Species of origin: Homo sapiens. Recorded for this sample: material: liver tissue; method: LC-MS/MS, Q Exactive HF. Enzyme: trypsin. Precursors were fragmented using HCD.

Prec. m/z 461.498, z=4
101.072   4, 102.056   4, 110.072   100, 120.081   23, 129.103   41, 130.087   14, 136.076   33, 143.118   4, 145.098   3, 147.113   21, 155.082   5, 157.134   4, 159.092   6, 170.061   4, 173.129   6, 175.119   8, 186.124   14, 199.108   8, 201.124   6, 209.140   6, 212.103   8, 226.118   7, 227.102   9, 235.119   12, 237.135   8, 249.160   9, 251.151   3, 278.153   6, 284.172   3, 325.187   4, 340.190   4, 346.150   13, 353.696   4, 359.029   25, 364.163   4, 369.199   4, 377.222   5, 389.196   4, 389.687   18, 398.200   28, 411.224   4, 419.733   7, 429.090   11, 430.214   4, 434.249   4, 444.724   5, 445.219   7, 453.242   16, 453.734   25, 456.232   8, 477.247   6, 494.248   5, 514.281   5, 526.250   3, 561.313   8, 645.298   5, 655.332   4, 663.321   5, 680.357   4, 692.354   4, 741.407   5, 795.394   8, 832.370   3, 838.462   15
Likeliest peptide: HPELADKNVPNLHVMK as its M+1 isotope
Assignment confidence: very likely
Matched intensity: 45%
What each peak is: 102.056 -> Imm-E; 110.072 -> Imm-H; 129.103 -> y1-H2O; 130.087 -> y1-NH3; 147.113 -> y1; 235.119 -> b2; 278.153 -> y2; 325.187 -> internal PNL; 340.190 -> internal PEL; 346.150 -> b3-H2O; 364.163 -> b3; 377.222 -> y3; 411.224 -> y7-NH3²⁺; 419.733 -> y7²⁺; 477.247 -> b4; 494.248 -> b9-NH3²⁺; 514.281 -> y4; 526.250 -> internal PELAD; 561.313 -> internal PNLHV; 645.298 -> b6-H2O; 663.321 -> b6; 692.354 -> internal PNLHVM; 741.407 -> y6; 838.462 -> y7